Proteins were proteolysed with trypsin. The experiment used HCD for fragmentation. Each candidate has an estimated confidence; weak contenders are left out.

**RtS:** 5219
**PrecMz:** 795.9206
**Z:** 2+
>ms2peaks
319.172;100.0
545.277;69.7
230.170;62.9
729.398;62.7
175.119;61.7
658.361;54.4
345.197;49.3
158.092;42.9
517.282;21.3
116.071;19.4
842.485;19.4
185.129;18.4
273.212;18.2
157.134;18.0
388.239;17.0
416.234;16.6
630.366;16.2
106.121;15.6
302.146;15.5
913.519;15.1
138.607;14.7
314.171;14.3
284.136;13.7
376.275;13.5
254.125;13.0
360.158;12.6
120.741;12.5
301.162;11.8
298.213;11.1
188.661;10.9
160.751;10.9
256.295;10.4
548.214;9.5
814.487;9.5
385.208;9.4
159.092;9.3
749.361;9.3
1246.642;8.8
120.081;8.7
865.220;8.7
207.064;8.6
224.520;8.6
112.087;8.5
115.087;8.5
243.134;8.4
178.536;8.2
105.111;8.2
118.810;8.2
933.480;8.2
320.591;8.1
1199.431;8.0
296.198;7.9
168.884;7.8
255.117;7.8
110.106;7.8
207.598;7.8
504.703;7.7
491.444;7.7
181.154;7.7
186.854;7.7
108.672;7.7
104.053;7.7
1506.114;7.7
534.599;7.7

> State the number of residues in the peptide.
Residue count: 13.

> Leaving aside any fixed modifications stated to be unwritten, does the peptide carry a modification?
Yes: a TMT 6/10/11-plex tag on the N-terminus.

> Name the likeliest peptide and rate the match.
(tmt)-DAELAIALMDGSR (prob. 99%)

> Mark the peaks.
175.119 → y1+ +R
319.172 → y3+ +GS
749.361 → y7+
933.480 → y9+ +AI
1246.642 → y12+ +AEL
345.197 → b1+ +(tmt)-D
416.234 → b2+ +A
545.277 → b3+ +E
658.361 → b4+ +L
729.398 → b5+ +A
842.485 → b6+ +I
913.519 → b7+ +A
158.092 → y1-NH3+
301.162 → y3-H2O+
302.146 → y3-NH3+
548.214 → y5-NH3+
388.239 → a2+
517.282 → a3+
630.366 → a4+
814.487 → a6+
157.134 → internal LA-CO
185.129 → internal LA
243.134 → internal EL
298.213 → internal LAI
314.171 → internal AEL
360.158 → internal LMD
385.208 → internal AELA
104.053 → immonium M
112.087 → immonium R-NH3
230.170 → whole tag